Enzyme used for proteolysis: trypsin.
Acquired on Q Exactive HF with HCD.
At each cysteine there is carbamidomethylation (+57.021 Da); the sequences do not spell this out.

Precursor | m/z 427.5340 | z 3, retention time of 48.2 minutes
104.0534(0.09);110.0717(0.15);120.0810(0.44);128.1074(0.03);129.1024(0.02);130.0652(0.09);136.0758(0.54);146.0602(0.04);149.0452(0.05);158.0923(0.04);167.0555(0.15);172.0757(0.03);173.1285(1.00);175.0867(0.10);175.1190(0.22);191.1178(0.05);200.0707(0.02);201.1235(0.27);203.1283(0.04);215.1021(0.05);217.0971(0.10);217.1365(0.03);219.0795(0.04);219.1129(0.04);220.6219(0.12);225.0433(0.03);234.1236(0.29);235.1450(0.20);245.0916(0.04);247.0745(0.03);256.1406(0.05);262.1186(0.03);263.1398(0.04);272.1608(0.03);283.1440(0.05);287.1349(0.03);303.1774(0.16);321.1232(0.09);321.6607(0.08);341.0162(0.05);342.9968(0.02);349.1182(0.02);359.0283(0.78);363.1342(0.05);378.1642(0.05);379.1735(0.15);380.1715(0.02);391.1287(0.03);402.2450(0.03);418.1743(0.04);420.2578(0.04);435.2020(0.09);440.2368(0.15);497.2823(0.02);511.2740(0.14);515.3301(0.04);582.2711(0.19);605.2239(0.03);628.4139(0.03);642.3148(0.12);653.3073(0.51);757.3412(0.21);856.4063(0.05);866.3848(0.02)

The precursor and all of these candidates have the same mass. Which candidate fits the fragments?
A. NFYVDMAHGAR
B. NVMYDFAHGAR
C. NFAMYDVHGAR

NFYVDMAHGAR, choice A. Matched b and y ions: 12 for A, 6 for B and 5 for C.

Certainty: 0.99
Assigned peaks:
104.0534	M immonium
110.0717	H immonium
120.0810	F immonium
136.0758	Y immonium
158.0923	y1-NH3
175.1190	y1
220.6219	y4^2+
234.1236	a2
245.0916	b2-NH3
256.1406	y5^2+
262.1186	b2
303.1774	y3
321.6607	y6^2+
378.1642	internal YVD
379.1735	y7^2+
440.2368	y4
511.2740	y5
642.3148	y6
757.3412	y7
856.4063	y8